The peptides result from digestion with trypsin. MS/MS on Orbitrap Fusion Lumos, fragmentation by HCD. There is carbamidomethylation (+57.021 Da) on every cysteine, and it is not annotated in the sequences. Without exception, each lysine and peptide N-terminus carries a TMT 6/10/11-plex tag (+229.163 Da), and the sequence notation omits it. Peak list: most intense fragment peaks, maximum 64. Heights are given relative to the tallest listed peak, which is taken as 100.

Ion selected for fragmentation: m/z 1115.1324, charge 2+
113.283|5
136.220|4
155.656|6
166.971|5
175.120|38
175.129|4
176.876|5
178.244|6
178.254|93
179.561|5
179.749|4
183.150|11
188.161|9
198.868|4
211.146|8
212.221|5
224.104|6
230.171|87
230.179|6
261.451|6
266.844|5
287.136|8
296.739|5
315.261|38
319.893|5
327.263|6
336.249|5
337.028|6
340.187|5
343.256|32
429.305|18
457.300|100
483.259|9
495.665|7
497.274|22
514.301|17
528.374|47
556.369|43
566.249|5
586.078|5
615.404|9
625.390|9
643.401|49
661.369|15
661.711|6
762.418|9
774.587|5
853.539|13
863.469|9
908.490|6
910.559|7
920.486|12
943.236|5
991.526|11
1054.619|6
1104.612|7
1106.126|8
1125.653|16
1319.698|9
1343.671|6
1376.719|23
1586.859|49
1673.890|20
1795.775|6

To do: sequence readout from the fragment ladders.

With a charge of 2+, the precursor at m/z 1115.1324 amounts to 2228.250 Da as a neutral molecule.

y ladder, starting at 19.018 for water plus a proton, read from the C-terminus:
y1 175.120: +156.102 = R
y 514.301: +339.181 = a gap, not read here
y 661.369: +147.068 = F
y 762.418: +101.049 = T
y 863.469: +101.051 = T
y 920.486: +57.017 = G
y 991.526: +71.040 = A
y 1104.612: +113.086 = L/I
y 1319.698: +215.086 = a gap that fits N + T, or Q + S (order open)
y 1376.719: +57.021 = G
y 1586.859: +210.140 = a gap that fits L/I + P (order open)
y 1673.890: +87.031 = S
Final y -> MH+: 555.37 = a gap, not read here

In the b series, reading runs from the N-terminus and begins at a proton (1.007):
b1 343.256: +342.249 = L/I with the terminal +229.16
b2 457.300: +114.044 = N
b3 556.369: +99.069 = V
b4 643.401: +87.032 = S
b6 853.539: +210.138 = a gap that fits L/I + P (order open)
b7 910.559: +57.020 = G
b9 1054.619: +144.060 = a gap that fits G + S (order open)
b10 1125.653: +71.034 = A

Combined: LNVS(210.138 Da)G(144.060 Da)ALAGTTF(339.181 Da)R. These steps give only the mass of each gap. L = Leu or Ile.

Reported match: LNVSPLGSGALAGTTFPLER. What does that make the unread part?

PL accounts for the 210.138 gap (calc. 210.137).
SG accounts for the 144.060 gap (calc. 144.053).
PLE accounts for the 339.181 gap (calc. 339.179).
Total: 2228.237 Da calculated, 2228.250 Da from the precursor.

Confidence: 99%
Fragment matches: y1 (175.120), int. PL-28 (183.150), int. PL (211.146), whole tag (230.171), y2-17 (287.136), a1 (315.261), int. PLE (340.187), b1 (343.256), a2 (429.305), b2 (457.300), int. PLGSGA (483.259), y4-17 (497.274), y4 (514.301), a3 (528.374), b3 (556.369), a4 (615.404), b4-18 (625.390), b4 (643.401), y5 (661.369), y6 (762.418), b6 (853.539), y7 (863.469), b7 (910.559), y8 (920.486), y9 (991.526), b9 (1054.619), y10 (1104.612), precursor-18^2 (1106.126), b10 (1125.653), y13 (1319.698), y14 (1376.719), y16 (1586.859), y17 (1673.890)